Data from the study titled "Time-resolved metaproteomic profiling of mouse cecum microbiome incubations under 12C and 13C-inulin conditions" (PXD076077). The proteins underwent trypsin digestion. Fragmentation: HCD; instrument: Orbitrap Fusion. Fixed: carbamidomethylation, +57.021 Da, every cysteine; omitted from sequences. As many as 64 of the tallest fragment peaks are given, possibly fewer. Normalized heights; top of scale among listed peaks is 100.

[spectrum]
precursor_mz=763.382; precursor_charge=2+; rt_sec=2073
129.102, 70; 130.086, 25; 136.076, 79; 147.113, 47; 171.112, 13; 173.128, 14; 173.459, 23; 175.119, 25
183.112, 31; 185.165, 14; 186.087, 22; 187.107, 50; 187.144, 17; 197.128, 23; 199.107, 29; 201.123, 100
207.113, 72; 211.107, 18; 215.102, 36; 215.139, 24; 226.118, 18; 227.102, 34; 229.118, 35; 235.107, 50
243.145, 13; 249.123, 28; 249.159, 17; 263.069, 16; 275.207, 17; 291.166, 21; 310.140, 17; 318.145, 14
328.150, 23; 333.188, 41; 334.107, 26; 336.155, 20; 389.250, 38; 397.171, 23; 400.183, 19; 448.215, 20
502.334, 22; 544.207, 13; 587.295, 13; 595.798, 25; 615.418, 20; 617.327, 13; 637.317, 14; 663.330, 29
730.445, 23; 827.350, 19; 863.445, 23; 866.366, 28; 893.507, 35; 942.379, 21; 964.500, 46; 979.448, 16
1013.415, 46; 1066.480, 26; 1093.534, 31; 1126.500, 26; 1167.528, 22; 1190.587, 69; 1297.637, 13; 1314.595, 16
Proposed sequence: EVADM[Oxidation]AYDIINKK (confidence 99%)
Mods: oxidation on M5
Monoisotopic mass: 1524.7494 Da
Share of listed intensity explained: 33%
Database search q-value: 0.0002
Identified fragments: 147.113 [y1], 275.207 [y2], 389.250 [y3], 502.334 [y4], 615.418 [y5], 730.445 [y6], 893.507 [y7], 1297.637 [y11], 229.118 [b2], 129.102 [y1-H2O], 130.086 [y1-NH3], 211.107 [b2-H2O], 397.171 [b4-H2O], 544.207 [b5-H2O], 201.123 [a2], 334.107 [internal ADM[Oxidation]], 136.076 [imm. Y]